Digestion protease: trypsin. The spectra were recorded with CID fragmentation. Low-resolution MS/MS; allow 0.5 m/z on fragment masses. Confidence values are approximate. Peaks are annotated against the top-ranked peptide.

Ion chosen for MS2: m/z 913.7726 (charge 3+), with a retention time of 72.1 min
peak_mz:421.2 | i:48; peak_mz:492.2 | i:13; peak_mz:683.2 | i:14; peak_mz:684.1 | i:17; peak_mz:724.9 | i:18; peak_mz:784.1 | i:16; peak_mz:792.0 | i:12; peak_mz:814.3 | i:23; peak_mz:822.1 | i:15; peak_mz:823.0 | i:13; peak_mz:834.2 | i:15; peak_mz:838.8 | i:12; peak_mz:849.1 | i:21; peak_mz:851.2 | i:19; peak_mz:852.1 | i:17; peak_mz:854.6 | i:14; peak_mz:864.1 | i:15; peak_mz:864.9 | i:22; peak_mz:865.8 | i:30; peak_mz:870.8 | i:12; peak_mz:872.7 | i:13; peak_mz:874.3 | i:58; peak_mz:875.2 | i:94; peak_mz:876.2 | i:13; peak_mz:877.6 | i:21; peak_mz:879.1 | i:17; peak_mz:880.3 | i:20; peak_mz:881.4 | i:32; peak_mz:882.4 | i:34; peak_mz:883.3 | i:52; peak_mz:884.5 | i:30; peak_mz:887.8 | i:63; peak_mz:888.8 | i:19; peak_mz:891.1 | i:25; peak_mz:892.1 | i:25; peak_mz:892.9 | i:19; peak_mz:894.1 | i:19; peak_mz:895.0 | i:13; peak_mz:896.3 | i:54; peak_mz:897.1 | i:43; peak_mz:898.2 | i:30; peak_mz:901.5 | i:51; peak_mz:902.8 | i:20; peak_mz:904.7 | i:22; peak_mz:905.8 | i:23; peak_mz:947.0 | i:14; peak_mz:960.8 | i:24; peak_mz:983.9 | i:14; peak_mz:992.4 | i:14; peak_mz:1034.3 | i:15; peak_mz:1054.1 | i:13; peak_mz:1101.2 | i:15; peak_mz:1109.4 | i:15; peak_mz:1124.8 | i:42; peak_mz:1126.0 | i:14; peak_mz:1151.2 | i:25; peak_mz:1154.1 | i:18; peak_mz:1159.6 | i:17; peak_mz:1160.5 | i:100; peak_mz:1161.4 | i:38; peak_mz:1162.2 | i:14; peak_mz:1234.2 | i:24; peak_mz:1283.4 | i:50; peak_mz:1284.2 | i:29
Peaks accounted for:
| m/z | ion |
|---|---|
| 421.2 | y3 |
| 492.2 | y4 |
| 684.1 | b14(2+) |
| 865.8 | b18-H2O(2+) |
| 875.2 | b18(2+) |
| 881.4 | y17(2+) |
| 901.5 | b19-H2O(2+) |
| 1124.8 | b23(2+) |
| 1151.2 | b24-H2O(2+) |
| 1160.5 | b24(2+) |
| 1283.4 | b26(2+) |
Candidate: ESTGTISSSESNSVDPVAAAEEVAFVR
Conf.: 0.60
Not ruled out: none found
Measured neutral mass: 2738.296 Da